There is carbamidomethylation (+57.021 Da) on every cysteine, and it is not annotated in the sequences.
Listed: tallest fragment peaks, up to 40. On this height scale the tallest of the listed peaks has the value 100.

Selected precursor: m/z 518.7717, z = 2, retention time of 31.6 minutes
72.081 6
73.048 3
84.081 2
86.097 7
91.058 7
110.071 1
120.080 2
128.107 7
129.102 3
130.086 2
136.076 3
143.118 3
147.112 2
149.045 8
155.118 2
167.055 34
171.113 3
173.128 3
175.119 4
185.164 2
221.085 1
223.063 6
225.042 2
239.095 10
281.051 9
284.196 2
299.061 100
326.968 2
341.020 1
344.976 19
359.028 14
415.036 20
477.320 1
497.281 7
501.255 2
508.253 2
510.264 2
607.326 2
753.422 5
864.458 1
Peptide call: none found
Observed mass: 1035.529 Da

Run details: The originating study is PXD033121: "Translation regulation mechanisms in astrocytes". Source organism: Mus musculus. Digestion of the proteins employed trypsin. MS instrument: Q Exactive HF | fragmentation: HCD.